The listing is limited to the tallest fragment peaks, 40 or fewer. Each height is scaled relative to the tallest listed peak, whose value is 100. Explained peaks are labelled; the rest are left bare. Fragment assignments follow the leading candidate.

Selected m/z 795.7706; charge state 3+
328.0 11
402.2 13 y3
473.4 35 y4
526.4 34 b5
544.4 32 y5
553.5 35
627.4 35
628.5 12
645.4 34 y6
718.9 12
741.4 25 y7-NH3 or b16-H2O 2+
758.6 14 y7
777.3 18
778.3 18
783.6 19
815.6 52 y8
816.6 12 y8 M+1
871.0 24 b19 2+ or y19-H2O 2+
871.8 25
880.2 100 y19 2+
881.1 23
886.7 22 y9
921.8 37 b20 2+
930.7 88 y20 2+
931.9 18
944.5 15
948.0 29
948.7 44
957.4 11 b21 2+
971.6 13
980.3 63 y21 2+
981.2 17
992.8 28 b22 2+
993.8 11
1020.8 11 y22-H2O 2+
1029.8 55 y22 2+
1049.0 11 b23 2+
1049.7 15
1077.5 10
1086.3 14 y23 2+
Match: TLIVVTPSTDAGTGSVAGLTAALNR
ID confidence: very high
Lower-ranked matches: n/a
Modified residues: none
Matched intensity: 65%
Observed mass: 2384.290 Da
Order taken from the database: T1-L2, P7-V16, N24-R25

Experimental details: Differential ultracentrifugation (10 000 S and 100 S), protein extraction, SDS-PAGE with 10 slices per lane, in-gel trypsin digestion, C18 ZipTip cleanup, Easy-nLC II nano-HPLC with LTQ Orbitrap Velos MS/MS. Conditions of this sample: run type: fraction series; organism: Methanosaeta and Candidatus Velamenicoccus archaeovorus (enrichment culture); material: cells; medium: methanogenic medium with limonene as carbon source; fraction: gel slice 01. Peptides were generated by digestion with trypsin. Acquisition details: instrument LTQ Orbitrap Velos, fragmentation CID. Fragment tolerance: 0.5 m/z.